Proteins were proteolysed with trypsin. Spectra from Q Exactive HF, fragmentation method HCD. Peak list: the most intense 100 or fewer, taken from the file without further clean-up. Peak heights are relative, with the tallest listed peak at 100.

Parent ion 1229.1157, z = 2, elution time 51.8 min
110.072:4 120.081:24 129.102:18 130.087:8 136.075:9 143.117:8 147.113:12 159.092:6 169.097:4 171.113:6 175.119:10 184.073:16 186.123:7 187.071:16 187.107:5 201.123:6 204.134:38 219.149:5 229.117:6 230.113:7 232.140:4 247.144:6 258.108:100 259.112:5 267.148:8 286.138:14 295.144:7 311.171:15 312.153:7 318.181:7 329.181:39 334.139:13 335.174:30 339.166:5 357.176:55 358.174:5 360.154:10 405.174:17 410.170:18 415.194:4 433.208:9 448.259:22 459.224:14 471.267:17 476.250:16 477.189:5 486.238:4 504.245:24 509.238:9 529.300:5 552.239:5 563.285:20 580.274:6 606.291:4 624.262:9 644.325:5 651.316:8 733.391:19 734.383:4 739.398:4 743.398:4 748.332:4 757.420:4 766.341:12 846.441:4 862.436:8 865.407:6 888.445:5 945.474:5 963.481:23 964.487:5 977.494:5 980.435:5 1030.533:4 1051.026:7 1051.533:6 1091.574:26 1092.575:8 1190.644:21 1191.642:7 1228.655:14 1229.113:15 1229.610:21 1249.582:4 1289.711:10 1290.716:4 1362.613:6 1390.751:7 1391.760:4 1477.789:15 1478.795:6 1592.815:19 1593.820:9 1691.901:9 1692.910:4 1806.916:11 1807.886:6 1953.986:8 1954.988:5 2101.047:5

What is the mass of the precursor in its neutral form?
2456.217 Da, where the mass equals 2 times (m/z − 1.00728).

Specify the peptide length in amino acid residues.
23 residues long.

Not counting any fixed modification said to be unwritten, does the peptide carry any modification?
No, none.

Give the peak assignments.
147.11 (y1 +K), 204.13 (y2 +G), 335.17 (y3 +M), 448.26 (y4 +L), 563.29 (y5 +D), 733.39 (y7 +GI), 862.44 (y8 +E), 963.48 (y9 +T), 1091.57 (y10 +K), 1190.64 (y11 +V), 1289.71 (y12 +V), 1390.75 (y13 +T), 1477.79 (y14 +S), 739.40 (y14++), 1592.82 (y15 +D), 846.44 (y16++ +V), 1806.92 (y17 +D), 1953.99 (y18 +F), 977.49 (y18++), 2101.05 (y19 +F), 1051.03 (y19++), 187.07 (b2 +AD), 258.11 (b3 +A), 357.18 (b4 +V), 504.25 (b5 +F), 651.32 (b6 +F), 766.34 (b7 +D), 865.41 (b8 +V), 980.44 (b9 +D), 129.10 (y1-H2O), 130.09 (y1-NH3), 186.12 (y2-H2O), 187.11 (y2-NH3), 945.47 (y9-H2O), 339.17 (b4-H2O), 486.24 (b5-H2O), 748.33 (b7-H2O), 1249.58 (b12-H2O), 230.11 (a3), 329.18 (a4), 476.25 (a5), 1229.11 (p++), 143.12 (int(AV-CO)), 171.11 (int(AV)), 201.12 (int(TV)), 219.15 (int(VF-CO)), 229.12 (int(ID)), 247.14 (int(VF)), 267.15 (int(FF-CO)), 286.14 (int(DAV)), 295.14 (int(FF)), 318.18 (int(AVF)), 410.17 (int(FFD)), 433.21 (int(DAVF)), 509.24 (int(VFFD)), 120.08 (Imm-F), 259.11 (b3 isotope), 964.49 (y9 isotope), 1051.53 (y19++ isotope), 1092.58 (y10 isotope), 1191.64 (y11 isotope), 1229.61 (p++ isotope), 1290.72 (y12 isotope), 1391.76 (y13 isotope), 1478.80 (y14 isotope), 1593.82 (y15 isotope), 1954.99 (y18 isotope)

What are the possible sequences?
ADAVFFDVDSTVVKTEGIDLMGK [0.99]

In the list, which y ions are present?
y1, y2, y3, y4, y5, y7, y8, y9, y10, y11, y12, y13, y14, y15, y16, y17, y18 and y19.